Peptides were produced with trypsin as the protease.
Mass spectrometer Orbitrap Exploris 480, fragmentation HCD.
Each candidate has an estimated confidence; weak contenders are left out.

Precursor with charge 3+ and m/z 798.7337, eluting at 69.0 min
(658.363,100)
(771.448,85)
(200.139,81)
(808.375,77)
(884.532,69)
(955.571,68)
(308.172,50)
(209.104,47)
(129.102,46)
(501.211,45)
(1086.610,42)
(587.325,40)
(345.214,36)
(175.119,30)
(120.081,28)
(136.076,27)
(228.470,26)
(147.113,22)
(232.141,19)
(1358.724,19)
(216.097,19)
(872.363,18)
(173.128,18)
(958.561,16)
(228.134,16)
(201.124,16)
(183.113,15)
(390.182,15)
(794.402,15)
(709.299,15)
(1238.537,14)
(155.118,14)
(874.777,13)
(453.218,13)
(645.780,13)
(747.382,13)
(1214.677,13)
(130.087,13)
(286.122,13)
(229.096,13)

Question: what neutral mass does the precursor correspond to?
Mass (neutral) 2393.179 Da, computed as (m/z − 1.00728) × 3.

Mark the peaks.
{"658.363": "y6", "771.448": "y7", "808.375": "b8", "884.532": "y8", "955.571": "y9", "308.172": "b3", "209.104": "b2", "501.211": "int. PMSGQ", "1086.610": "y10", "587.325": "y5", "175.119": "y1", "232.141": "y2", "1358.724": "y13", "216.097": "int. SQ", "453.218": "b9 2+", "1214.677": "y11", "286.122": "int. PMG"}

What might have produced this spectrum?
AHVPMSGQPMGSQMALLANQLGR (99%)